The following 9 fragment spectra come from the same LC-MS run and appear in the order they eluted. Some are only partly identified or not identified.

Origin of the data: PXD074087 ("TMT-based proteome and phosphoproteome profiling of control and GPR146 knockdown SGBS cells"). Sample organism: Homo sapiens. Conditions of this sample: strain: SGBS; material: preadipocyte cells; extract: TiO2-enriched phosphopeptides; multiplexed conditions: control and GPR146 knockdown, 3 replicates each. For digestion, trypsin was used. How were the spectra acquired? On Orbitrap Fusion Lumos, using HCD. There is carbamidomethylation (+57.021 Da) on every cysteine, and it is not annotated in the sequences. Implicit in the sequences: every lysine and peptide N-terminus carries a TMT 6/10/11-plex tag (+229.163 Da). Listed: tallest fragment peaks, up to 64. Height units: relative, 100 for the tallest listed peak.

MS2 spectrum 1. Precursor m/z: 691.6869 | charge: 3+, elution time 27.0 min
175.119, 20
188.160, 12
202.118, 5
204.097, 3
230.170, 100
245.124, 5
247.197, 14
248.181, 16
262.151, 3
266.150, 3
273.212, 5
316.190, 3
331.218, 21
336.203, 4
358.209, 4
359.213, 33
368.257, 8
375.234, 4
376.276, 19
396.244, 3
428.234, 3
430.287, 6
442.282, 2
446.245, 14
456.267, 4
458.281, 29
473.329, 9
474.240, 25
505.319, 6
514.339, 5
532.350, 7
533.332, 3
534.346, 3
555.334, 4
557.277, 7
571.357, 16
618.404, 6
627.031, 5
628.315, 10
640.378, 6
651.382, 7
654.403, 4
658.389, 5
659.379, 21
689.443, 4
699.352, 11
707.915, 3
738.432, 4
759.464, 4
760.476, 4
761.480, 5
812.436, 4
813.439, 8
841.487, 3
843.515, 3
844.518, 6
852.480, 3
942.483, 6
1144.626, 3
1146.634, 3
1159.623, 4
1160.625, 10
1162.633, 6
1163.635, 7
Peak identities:
y1 +R: 175.12
y2 +S: 262.15
y3 +L: 375.23
y5 +PV: 571.36
b1 +E: 359.21
b2 +V: 458.28
b3 +P: 555.33
b4 +V: 654.40
y2-NH3: 245.12
y3-NH3: 358.21
y6-H3PO4: 640.38
a1: 331.22
a2: 430.29
tag ion: 230.17
Suggested sequence: EVPVRTTS[Phospho]RS[Phospho]PVLSR
P(correct): 0.30
Competing matches: EVPVRT[Phospho]TSRS[Phospho]PVLSR (confidence 0.20); EVPVRTT[Phospho]SRS[Phospho]PVLSR (confidence 0.15); EVPVRT[Phospho]TS[Phospho]RSPVLSR (confidence 0.15)

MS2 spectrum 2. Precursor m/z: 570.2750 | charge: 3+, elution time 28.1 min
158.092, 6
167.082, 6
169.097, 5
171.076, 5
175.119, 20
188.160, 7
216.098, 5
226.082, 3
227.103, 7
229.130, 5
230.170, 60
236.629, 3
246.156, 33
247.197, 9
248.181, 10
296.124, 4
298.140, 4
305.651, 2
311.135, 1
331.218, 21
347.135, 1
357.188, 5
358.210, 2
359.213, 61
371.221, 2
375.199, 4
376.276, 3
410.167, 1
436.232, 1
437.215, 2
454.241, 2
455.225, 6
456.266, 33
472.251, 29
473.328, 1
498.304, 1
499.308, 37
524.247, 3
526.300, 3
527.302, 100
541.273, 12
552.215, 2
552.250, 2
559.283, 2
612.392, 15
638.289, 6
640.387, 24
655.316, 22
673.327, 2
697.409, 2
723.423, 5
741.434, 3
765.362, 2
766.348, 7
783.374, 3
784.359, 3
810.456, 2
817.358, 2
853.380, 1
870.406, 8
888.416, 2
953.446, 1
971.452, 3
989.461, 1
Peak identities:
y1 +R: 175.12
y2 +A: 246.16
y3 +E: 375.20
y4 +P: 472.25
y4^2: 236.63
y5 +S: 559.28
y6 +N: 673.33
b1 +E: 359.21
b2 +P: 456.27
b3 +A: 527.30
b4 +I: 640.39
b5 +T: 741.43
y1-NH3: 158.09
y2-NH3: 229.13
y3-H2O: 357.19
y4-H2O: 454.24
y4-NH3: 455.23
y5-H2O: 541.27
y6-H2O: 655.32
y7-H2O: 783.37
y7-NH3: 784.36
y8-H3PO4: 870.41
y9-H3PO4: 971.45
b5-H2O: 723.42
b6-H3PO4: 810.46
a1: 331.22
a3: 499.31
a4: 612.39
int. PA: 169.10
int. PE: 227.10
int. PEA: 298.14
tag ion: 230.17
Suggested sequence: EPAITS[Phospho]QNSPEAR
P(correct): 0.85
Competing matches: EPAITSQNS[Phospho]PEAR (confidence 0.10)
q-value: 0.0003

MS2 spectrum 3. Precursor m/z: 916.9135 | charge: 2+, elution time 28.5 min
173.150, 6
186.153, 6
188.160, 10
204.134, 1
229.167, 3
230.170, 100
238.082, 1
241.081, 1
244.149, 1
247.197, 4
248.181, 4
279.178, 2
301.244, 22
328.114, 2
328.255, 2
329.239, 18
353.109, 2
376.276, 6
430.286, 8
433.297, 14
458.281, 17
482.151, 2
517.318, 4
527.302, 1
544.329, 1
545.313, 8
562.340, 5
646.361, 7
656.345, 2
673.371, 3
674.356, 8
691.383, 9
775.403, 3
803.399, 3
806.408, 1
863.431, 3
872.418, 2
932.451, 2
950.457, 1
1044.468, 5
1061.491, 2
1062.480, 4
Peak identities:
y1 +K: 376.28
y2 +G: 433.30
y3 +E: 562.34
y4 +E: 691.38
y5 +D: 806.41
y6 +G: 863.43
b1 +V: 329.24
b2 +E: 458.28
b3 +S: 545.31
b4 +E: 674.36
b5 +E: 803.40
y3-H2O: 544.33
y4-H2O: 673.37
y7-H3PO4: 932.45
y8-H3PO4: 1061.49
b3-H2O: 527.30
b4-H2O: 656.35
b6-H3PO4: 872.42
b8-H3PO4: 1044.47
a1: 301.24
a2: 430.29
a3: 517.32
a4: 646.36
a5: 775.40
tag ion: 230.17
Suggested sequence: VESEES[Phospho]GDEEGK
P(correct): 0.99
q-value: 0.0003

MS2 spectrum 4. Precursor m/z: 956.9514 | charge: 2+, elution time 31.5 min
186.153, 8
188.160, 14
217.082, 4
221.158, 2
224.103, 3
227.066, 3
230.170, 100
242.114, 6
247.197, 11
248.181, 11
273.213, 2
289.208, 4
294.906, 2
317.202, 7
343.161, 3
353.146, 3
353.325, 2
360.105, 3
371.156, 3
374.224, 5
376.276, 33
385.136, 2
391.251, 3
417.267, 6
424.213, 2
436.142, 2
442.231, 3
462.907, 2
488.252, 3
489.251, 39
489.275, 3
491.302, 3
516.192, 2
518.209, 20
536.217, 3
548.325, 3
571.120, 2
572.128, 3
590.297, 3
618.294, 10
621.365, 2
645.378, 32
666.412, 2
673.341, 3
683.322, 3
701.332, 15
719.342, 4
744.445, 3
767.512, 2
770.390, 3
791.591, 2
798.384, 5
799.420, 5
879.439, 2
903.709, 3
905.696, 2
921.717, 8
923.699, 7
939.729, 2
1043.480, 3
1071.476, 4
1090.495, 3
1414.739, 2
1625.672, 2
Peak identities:
y1 +K: 376.28
y2 +D: 491.30
y3 +G: 548.33
y4 +P: 645.38
y5 +V: 744.45
b1 +S: 317.20
b2 +G: 374.22
b3 +D: 489.25
b4 +E: 618.29
b5 +T: 719.34
b5-H2O: 701.33
b6-H2O: 798.38
b9-H3PO4: 1071.48
a1: 289.21
a4: 590.30
tag ion: 230.17
Suggested sequence: SGDETPGS[Phospho]EVPGDK
P(correct): 0.85
Competing matches: SGDET[Phospho]PGSEVPGDK (confidence 0.10)
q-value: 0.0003

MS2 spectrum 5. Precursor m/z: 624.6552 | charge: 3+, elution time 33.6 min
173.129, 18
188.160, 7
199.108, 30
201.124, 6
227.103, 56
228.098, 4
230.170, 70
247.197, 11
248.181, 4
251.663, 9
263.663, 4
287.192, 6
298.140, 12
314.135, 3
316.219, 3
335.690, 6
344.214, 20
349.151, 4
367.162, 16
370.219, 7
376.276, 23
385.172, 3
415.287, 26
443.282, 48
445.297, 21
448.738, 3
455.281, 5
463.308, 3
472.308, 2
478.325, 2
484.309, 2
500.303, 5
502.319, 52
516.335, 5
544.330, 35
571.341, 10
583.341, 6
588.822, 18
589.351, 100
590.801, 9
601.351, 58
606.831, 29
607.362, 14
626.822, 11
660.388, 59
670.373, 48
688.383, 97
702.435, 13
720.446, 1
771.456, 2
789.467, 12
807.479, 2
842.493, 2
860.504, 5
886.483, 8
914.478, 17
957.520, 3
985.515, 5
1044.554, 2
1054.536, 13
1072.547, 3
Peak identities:
y1 +K: 376.28
b1 +G: 287.19
b2 +G: 344.21
b3 +V: 443.28
b4 +T: 544.33
b5 +G: 601.35
b6 +S: 688.38
b8 +PE: 914.48
b9 +A: 985.52
b10 +S: 1072.55
y2-H3PO4: 445.30
y3-H3PO4: 502.32
y3-H3PO4^2: 251.66
y4-H3PO4: 589.35
y5-H3PO4: 702.44
y6-H3PO4: 789.47
y7-H3PO4: 860.50
b5-H2O: 583.34
b6-H2O: 670.37
b10-H2O: 1054.54
a2: 316.22
a3: 415.29
a4: 516.34
a6: 660.39
a8: 886.48
a9: 957.52
a10: 1044.55
int. VT-CO: 173.13
int. PE-CO: 199.11
int. VT: 201.12
int. PE: 227.10
int. PEA: 298.14
int. SPE: 314.14
int. SPEA: 385.17
tag ion: 230.17
Suggested sequence: GGVTGSPEASISGS[Phospho]K
P(correct): 0.90

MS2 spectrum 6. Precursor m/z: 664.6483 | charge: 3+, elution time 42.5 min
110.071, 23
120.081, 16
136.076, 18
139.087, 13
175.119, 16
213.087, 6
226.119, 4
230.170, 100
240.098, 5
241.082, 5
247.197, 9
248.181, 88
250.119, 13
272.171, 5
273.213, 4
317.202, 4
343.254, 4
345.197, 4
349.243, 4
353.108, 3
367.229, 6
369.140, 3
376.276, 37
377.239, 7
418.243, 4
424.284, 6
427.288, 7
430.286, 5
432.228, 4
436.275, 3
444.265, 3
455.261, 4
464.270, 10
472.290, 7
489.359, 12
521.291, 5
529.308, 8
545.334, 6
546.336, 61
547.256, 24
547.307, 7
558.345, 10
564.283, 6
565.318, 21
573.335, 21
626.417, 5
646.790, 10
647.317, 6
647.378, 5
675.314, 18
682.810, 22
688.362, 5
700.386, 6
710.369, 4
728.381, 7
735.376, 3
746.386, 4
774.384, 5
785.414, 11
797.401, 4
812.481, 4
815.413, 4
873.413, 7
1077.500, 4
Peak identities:
y1 +R: 175.12
y4 +PSL: 472.29
y5 +T: 573.34
y6 +D: 688.36
y7 +P: 785.41
b1 +F: 377.24
b2 +S: 464.27
b3 +T: 565.32
b4 +Y: 728.38
b5 +S: 815.41
y4-NH3: 455.26
b3-H2O: 547.31
b4-H2O: 710.37
b5-H2O: 797.40
a1: 349.24
a2: 436.28
a4: 700.39
F immonium: 120.08
Y immonium: 136.08
tag ion: 230.17
Suggested sequence: FSTYSQS[Phospho]PPDTPSLR
P(correct): 0.98
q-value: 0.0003

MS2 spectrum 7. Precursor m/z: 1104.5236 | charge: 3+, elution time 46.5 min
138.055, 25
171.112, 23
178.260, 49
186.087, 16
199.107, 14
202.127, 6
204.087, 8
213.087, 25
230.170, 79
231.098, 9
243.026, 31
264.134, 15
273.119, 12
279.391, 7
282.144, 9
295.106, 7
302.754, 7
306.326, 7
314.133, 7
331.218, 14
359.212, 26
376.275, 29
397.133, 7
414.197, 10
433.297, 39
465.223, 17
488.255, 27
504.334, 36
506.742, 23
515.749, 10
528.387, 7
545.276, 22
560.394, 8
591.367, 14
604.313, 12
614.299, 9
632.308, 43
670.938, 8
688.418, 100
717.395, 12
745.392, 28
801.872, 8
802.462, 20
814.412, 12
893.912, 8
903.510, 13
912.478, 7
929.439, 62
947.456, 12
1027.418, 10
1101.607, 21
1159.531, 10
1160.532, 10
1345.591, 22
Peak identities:
y1 +K: 376.28
y2 +G: 433.30
y3 +A: 504.33
y4 +S: 591.37
y5 +P: 688.42
y6 +N: 802.46
y7 +T: 903.51
y9 +PT: 1101.61
b1 +E: 359.21
b2 +E: 488.26
b3 +G: 545.28
b4 +S: 632.31
b5 +L: 745.39
b7 +S[Phospho]D: 1027.42
b4-H2O: 614.30
b6-H3PO4: 814.41
b7-H3PO4: 929.44
b9-H3PO4: 1159.53
b11-H3PO4: 1345.59
a1: 331.22
a4: 604.31
a5: 717.40
int. AV: 171.11
int. GQ: 186.09
int. PT: 199.11
int. PD: 213.09
int. TE: 231.10
int. SGQ: 273.12
int. DPT: 314.13
int. PTTN: 414.20
tag ion: 230.17
b9-H3PO4 iso1: 1160.53
Suggested sequence: EEGSLS[Phospho]DTEADAVSGQLPDPTTNPSAGK
P(correct): 0.90
Competing matches: EEGSLSDT[Phospho]EADAVSGQLPDPTTNPSAGK (confidence 0.05)

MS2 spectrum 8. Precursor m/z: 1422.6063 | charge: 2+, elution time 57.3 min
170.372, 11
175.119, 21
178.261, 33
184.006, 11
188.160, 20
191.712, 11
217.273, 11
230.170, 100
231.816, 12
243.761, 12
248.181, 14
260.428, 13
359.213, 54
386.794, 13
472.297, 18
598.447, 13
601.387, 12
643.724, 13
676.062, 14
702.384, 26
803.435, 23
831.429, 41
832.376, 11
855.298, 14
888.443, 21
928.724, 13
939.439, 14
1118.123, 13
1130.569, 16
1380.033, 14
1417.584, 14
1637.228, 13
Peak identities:
y1 +R: 175.12
b1 +E: 359.21
b2 +L: 472.30
b4 +TE: 702.38
b5 +E: 831.43
b8 +LGE: 1130.57
a5: 803.44
tag ion: 230.17
Suggested sequence: ELTEELGELEAS[Phospho]SDEEAM[Oxidation]VTT[Phospho]R
P(correct): 0.20
Competing matches: ELTEELGELEASS[Phospho]DEEAM[Oxidation]VTT[Phospho]R (confidence 0.20); ELTEELGELEAS[Phospho]S[Phospho]DEEAM[Oxidation]VTTR (confidence 0.15); ELTEELGELEAS[Phospho]SDEEAM[Oxidation]VT[Phospho]TR (confidence 0.15)

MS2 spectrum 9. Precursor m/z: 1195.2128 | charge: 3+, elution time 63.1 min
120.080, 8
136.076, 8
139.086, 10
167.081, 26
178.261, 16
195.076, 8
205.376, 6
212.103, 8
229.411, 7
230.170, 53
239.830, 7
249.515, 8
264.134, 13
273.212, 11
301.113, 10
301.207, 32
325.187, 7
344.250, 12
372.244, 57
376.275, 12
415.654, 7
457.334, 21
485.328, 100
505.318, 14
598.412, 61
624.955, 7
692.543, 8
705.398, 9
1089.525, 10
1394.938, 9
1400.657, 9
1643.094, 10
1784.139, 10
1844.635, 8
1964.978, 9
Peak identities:
y1 +K: 376.28
y2 +E: 505.32
y4 +AE: 705.40
b1 +A: 301.21
b2 +A: 372.24
b3 +L: 485.33
b4 +I: 598.41
y8-H3PO4: 1089.53
a1: 273.21
a2: 344.25
a3: 457.33
int. PGG: 212.10
int. DGQ: 301.11
int. IPGG: 325.19
F immonium: 120.08
Y immonium: 136.08
tag ion: 230.17
Suggested sequence: AALIPGGLS[Phospho]DGQFYSPPESEAGS[Phospho]EEAEEK
P(correct): 0.30
Competing matches: AALIPGGLSDGQFYS[Phospho]PPESEAGS[Phospho]EEAEEK (confidence 0.30); AALIPGGLS[Phospho]DGQFYS[Phospho]PPESEAGSEEAEEK (confidence 0.10); AALIPGGLSDGQFYSPPES[Phospho]EAGS[Phospho]EEAEEK (confidence 0.05)